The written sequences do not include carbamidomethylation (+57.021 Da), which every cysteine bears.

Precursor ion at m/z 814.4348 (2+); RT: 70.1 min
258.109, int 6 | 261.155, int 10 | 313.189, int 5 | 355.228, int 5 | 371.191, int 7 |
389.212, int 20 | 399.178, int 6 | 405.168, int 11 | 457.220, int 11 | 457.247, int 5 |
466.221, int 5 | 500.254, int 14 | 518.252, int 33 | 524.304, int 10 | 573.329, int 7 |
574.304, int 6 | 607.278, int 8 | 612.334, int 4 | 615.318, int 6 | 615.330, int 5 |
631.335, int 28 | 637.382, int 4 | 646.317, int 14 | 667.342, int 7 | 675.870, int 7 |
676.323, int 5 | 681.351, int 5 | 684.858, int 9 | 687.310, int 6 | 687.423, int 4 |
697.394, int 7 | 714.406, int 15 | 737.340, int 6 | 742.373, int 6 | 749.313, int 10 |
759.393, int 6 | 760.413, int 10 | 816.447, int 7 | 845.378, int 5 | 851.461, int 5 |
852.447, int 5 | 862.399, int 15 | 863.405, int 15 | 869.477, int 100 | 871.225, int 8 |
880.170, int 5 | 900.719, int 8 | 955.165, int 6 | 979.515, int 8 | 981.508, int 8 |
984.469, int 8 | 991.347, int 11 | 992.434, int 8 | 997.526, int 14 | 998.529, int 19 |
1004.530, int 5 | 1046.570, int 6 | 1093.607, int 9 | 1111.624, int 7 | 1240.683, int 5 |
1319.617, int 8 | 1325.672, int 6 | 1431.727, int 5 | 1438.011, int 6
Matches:
1. LFQELQPLYLNLH	high
Modifications: none
Formula: C78H118N18O20
Calculated mass: 1626.8770 Da
Share of listed intensity explained: 39%
Bonds covered: 5 of 12
Neutral mass: 1626.855 Da
Marked peaks:
258.109, int 6 n/a | 261.155, int 10 b2 | 313.189, int 5 n/a | 355.228, int 5 n/a | 371.191, int 7 n/a |
389.212, int 20 b3 | 399.178, int 6 n/a | 405.168, int 11 int. FQE | 457.220, int 11 n/a | 457.247, int 5 n/a |
466.221, int 5 n/a | 500.254, int 14 n/a | 518.252, int 33 b4 | 524.304, int 10 n/a | 573.329, int 7 n/a |
574.304, int 6 n/a | 607.278, int 8 n/a | 612.334, int 4 n/a | 615.318, int 6 n/a | 615.330, int 5 n/a |
631.335, int 28 b5 | 637.382, int 4 n/a | 646.317, int 14 n/a | 667.342, int 7 n/a | 675.870, int 7 n/a |
676.323, int 5 n/a | 681.351, int 5 n/a | 684.858, int 9 n/a | 687.310, int 6 n/a | 687.423, int 4 n/a |
697.394, int 7 n/a | 714.406, int 15 int. PLYLNL | 737.340, int 6 n/a | 742.373, int 6 b6-NH3 | 749.313, int 10 n/a |
759.393, int 6 b6 | 760.413, int 10 n/a | 816.447, int 7 n/a | 845.378, int 5 n/a | 851.461, int 5 n/a |
852.447, int 5 y7-NH3 | 862.399, int 15 n/a | 863.405, int 15 n/a | 869.477, int 100 y7 | 871.225, int 8 n/a |
880.170, int 5 n/a | 900.719, int 8 n/a | 955.165, int 6 n/a | 979.515, int 8 n/a | 981.508, int 8 n/a |
984.469, int 8 n/a | 991.347, int 11 n/a | 992.434, int 8 n/a | 997.526, int 14 y8 | 998.529, int 19 n/a |
1004.530, int 5 n/a | 1046.570, int 6 n/a | 1093.607, int 9 n/a | 1111.624, int 7 n/a | 1240.683, int 5 n/a |
1319.617, int 8 n/a | 1325.672, int 6 n/a | 1431.727, int 5 n/a | 1438.011, int 6 n/a

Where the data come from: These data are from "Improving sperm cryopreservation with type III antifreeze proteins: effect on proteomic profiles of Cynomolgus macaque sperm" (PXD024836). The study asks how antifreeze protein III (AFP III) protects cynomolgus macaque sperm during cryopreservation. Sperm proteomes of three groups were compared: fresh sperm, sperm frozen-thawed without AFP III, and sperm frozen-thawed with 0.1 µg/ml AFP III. The sample: organism: Macaca fascicularis; material: sperm. Proteins were proteolysed with trypsin. Instrument for these spectra: timsTOF Pro.